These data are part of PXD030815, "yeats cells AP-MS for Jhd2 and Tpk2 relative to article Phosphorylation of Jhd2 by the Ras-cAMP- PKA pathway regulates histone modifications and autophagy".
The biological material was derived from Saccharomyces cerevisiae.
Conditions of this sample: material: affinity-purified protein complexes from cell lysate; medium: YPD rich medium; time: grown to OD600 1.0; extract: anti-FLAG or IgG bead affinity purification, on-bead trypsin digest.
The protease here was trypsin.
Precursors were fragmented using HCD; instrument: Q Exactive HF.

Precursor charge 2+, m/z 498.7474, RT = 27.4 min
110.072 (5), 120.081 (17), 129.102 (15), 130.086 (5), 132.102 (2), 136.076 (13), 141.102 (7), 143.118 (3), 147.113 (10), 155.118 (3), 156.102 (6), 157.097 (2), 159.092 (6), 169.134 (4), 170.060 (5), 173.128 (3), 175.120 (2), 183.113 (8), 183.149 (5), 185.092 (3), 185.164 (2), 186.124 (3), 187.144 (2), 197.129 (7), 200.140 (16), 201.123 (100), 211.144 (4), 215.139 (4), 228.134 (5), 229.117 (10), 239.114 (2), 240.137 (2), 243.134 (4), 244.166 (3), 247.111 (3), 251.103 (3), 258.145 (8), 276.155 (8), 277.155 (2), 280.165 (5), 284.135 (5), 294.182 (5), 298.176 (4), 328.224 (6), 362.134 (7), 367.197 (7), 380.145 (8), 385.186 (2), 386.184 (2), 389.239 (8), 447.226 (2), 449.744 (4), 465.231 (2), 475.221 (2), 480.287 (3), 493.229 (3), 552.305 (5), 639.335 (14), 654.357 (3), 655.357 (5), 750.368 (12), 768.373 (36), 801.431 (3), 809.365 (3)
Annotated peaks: y1 147.113; y2 276.155; y3 389.239; y4 552.305; y5 639.335; y6 768.373; b2 229.117; y1-18 129.102; y1-17 130.086; y2-18 258.145; y6-18 750.368; a2 201.123; internal IE-28 215.139; internal IE 243.134; internal SY 251.103; internal YL 277.155; internal ESY-18 362.134; internal ESY 380.145; internal IESY 493.229; imm. Y 136.076
Sequence: DIESYLEK (confident)
Modified residues: none
Formula: C44H69N9O17
Theoretical neutral mass: 995.4811 Da
Explained intensity: 59%
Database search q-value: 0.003
Protein match: Dihydrolipoyllysine-residue acetyltransferase component of pyruvate dehydrogenase complex, mitochondrial (LAT1, P12695)
Observed mass: 995.480 Da